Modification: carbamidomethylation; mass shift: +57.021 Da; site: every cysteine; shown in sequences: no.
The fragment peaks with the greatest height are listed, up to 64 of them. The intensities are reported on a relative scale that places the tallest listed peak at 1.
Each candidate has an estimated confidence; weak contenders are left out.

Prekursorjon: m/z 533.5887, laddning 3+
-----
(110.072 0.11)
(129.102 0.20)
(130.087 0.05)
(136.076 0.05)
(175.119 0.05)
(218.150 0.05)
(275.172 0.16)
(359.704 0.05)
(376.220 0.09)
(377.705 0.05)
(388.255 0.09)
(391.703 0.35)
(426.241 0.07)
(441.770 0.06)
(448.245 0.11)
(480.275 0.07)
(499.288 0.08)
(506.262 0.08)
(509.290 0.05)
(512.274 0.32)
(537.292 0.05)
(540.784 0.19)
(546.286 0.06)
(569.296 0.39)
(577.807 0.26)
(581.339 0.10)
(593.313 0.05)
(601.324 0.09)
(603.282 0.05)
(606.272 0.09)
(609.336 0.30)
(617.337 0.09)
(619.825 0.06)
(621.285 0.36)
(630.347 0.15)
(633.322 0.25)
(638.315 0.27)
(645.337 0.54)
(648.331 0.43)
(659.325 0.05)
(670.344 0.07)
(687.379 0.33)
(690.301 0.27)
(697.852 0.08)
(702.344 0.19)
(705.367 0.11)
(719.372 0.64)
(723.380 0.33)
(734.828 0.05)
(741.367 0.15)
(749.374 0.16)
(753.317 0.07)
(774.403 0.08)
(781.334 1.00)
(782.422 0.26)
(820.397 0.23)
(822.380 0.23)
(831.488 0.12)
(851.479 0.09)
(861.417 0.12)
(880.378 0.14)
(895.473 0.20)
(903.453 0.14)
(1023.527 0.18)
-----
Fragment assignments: 129.10 [y1-H2O] | 130.09 [y1-NH3] | 136.08 [immonium Y] | 218.15 [y2] | 376.22 [y4] | 506.26 [b4] | 603.28 [b5-H2O] | 621.29 [b5] | 648.33 [y7] | 702.34 [y8-NH3] | 719.37 [y8] | 880.38 [b7]
Ranking: {"KVDYDCVANSASAAK": "very strong"}
Mods: only the fixed ones
Formula: C66H107N19O25S
Precursor mass error: +2.3 ppm
Intensity explained: 21%
Source protein: NAD(P)-binding domain-containing protein (PPAR00522_LOCUS13218, A0A7S0YM91)

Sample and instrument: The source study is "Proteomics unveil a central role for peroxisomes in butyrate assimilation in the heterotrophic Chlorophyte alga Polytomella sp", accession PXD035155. Biological source: Polytomella sp. SAG 198.80. Recorded for this sample: strain: SAG 198.80; material: cells; medium: HBP medium with butyrate (1 gC/L); time: exponential growth phase. Enzyme: trypsin. The instrument was Q Exactive HF.